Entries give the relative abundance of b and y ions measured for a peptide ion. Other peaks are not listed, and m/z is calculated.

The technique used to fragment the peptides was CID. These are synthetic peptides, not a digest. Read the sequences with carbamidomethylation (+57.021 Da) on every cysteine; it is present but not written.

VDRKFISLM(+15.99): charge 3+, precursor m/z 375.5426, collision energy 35
166.053|2800 y1, 215.103|400 b2, 279.137|400 y2,
366.169|2000 y3, 423.745|600 b7++, 455.763|600 y7++,
480.287|10000 b8++, 499.299|200 b4, 513.276|400 y8++

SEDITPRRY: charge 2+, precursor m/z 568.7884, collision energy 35
217.082|588 b2, 296.172|441 y4++, 332.109|1912 b3,
338.182|735 y2, 346.696|294 y5++, 403.238|10000 y6++,
445.193|294 b4, 460.751|5737 y7++, 478.251|1177 b8++,
525.272|147 y8++, 591.336|294 y4, 799.394|441 b7

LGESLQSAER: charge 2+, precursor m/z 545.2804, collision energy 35
171.113|700 b2, 175.119|600 y1, 300.155|1300 b3,
304.162|1500 y2, 352.190|100 y6++, 375.199|2100 y3,
387.187|1400 b4, 395.706|200 y7++, 460.228|1100 y8++,
462.231|8701 y4, 488.738|700 y9++, 500.271|2400 b5,
590.289|10000 y5, 628.330|2100 b6, 703.373|3501 y6,
715.362|500 b7, 786.399|400 b8, 790.405|6001 y7,
915.442|700 b9, 919.448|1300 y8, 976.469|1899 y9

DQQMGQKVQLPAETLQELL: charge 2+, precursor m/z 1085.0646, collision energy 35
372.151|200 b3, 502.287|200 y4, 503.192|300 b4,
560.213|100 b5, 615.371|100 y5, 688.272|700 b6,
716.419|200 y6, 777.883|100 b14++, 816.367|400 b7,
833.972|100 y15++, 834.425|200 b15++, 845.461|200 y7,
898.454|1100 b16++, 899.493|500 y16++, 915.435|1899 b8,
916.499|900 y8, 963.522|3501 y17++, 1013.551|10000 y9,
1019.517|4500 b18++, 1027.551|500 y18++, 1043.494|2300 b9,
1126.635|2000 y10, 1156.578|8701 b10, 1253.631|300 b11,
1254.694|1000 y11, 1324.668|400 b12, 1353.762|500 y12,
1453.710|900 b13, 1481.857|400 y13, 1554.758|500 b14,
1666.937|400 y15, 1667.842|900 b15, 1795.901|100 b16,
1797.978|200 y16

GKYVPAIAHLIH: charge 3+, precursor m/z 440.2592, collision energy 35
156.077|3201 y1, 186.124|4500 b2, 260.156|1600 y4++,
269.161|1200 y2, 273.158|200 b5++, 295.674|1700 y5++,
308.676|300 b6++, 349.187|1300 b3, 352.216|1600 y6++,
365.218|900 b7++, 382.245|1600 y3, 387.735|1000 y7++,
400.737|600 b8++, 448.255|1100 b4, 469.266|1000 b9++,
485.795|3799 y9++, 519.304|3701 y4, 525.808|1500 b10++,
545.308|200 b5, 567.327|10000 y10++, 582.350|2500 b11++,
590.341|4700 y5, 616.345|2500 b6, 703.425|2200 y6,
729.429|800 b7, 774.462|700 y7, 800.466|400 b8,
871.515|2900 y8

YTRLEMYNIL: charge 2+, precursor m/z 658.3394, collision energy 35
245.186|400 y2, 359.229|300 y3, 397.697|300 b6++,
421.219|300 b3, 522.292|1200 y4, 526.284|300 y8++,
534.303|200 b4, 536.250|3101 b8++, 592.792|10000 b9++,
663.346|100 b5, 794.387|800 b6, 957.450|1000 b7,
1071.493|1500 b8, 1184.577|200 b9

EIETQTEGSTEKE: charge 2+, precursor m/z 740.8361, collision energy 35
243.134|600 b2, 276.155|2200 y2, 325.653|400 y6++,
372.177|900 b3, 405.198|900 y3, 473.224|600 b4,
504.728|500 y9++, 506.246|3401 y4, 555.251|2800 y10++,
593.278|2400 y5, 601.283|2300 b5, 619.773|3101 y11++,
650.299|8999 y6, 667.310|1801 b12++, 676.315|600 y12++,
702.330|900 b6, 779.342|4199 y7, 831.373|1801 b7,
880.389|10000 y8, 888.395|700 b8, 975.427|1100 b9,
1008.448|3899 y9, 1076.474|400 b10, 1109.496|6001 y10,
1205.517|2800 b11, 1238.538|4099 y11, 1333.612|300 b12

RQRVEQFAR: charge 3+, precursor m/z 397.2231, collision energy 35
175.119|5400 y1, 197.116|400 y3++, 221.138|3000 b3++,
246.156|2300 y2, 270.672|500 b4++, 285.167|1100 b2,
335.193|9102 b5++, 375.201|500 y6++, 393.224|2800 y3,
399.222|200 b6++, 441.268|200 b3, 453.251|1600 y7++,
472.757|7900 b7++, 508.275|9702 b8++, 517.281|10000 y8++,
521.283|7300 y4, 650.326|2000 y5, 669.379|200 b5,
749.394|1200 y6

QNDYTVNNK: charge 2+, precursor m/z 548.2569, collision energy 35
261.156|800 y2, 358.136|800 b3, 369.693|300 y6++,
375.199|5400 y3, 427.206|200 y7++, 474.267|3401 y4,
484.228|400 y8++, 521.199|1100 b4, 575.315|10000 y5,
721.315|500 b6, 738.378|1500 y6, 835.358|300 b7,
853.405|300 y7

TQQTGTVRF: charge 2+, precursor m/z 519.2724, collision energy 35
166.086|800 y1, 230.114|4600 b2, 322.187|1400 y2,
340.690|200 y6++, 358.172|1300 b3, 404.719|600 y7++,
421.256|800 y3, 436.733|4600 b8++, 459.220|1300 b4,
468.749|500 y8++, 579.325|2700 y5, 680.373|3799 y6,
716.357|300 b7, 808.431|10000 y7, 872.458|1500 b8

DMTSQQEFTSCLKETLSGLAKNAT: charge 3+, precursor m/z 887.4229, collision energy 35
348.122|800 b3, 433.241|800 y4, 504.278|1200 y5,
563.213|800 b5, 616.846|400 y12++, 617.362|1400 y6,
673.388|400 y13++, 674.383|2600 y7, 691.272|1400 b6,
753.403|1400 y14++, 761.415|4199 y8, 778.840|600 b13++,
796.919|3799 y15++, 820.314|1600 b7, 843.361|2600 b14++,
847.443|6201 y16++, 874.499|800 y9, 893.885|200 b15++,
920.977|3000 y17++, 950.427|3201 b16++, 967.383|800 b8,
975.547|800 y10, 985.499|4199 y18++, 993.943|1000 b17++,
1022.454|800 b18++, 1049.528|4800 y19++, 1068.430|800 b9,
1078.996|1400 b19++, 1104.589|1801 y11, 1113.557|2600 y20++,
1114.514|3601 b20++, 1155.462|600 b10, 1157.073|10000 y21++,
1178.562|1200 b21++, 1207.597|9399 y22++, 1235.583|3799 b22++,
1271.102|6201 b23++, 1273.117|200 y23++, 1315.493|400 b11,
1428.577|200 b12

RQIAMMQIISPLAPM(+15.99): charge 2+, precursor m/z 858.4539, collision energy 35
263.106|3000 y2, 334.143|800 y3, 398.251|100 b3,
469.288|200 b4, 543.302|100 b9++, 544.280|3101 y5,
586.818|200 b10++, 600.329|500 b5, 631.312|3701 y6,
635.344|200 b11++, 691.886|700 b12++, 727.405|1801 b13++,
731.369|600 b6, 744.396|700 y7, 775.931|200 b14++,
972.512|1801 b8, 985.539|400 y9, 1085.596|6802 b9,
1116.579|300 y10, 1172.628|5400 b10, 1318.657|100 y12,
1382.765|1500 b12, 1453.802|10000 b13

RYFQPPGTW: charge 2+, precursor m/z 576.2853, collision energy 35
205.097|700 y1, 306.145|300 y2, 460.219|500 y4,
467.240|900 b3, 474.240|1300 b8++, 557.272|8701 y5,
595.299|10000 b4, 685.330|600 y6, 692.352|500 b5,
846.426|400 b7, 947.473|2500 b8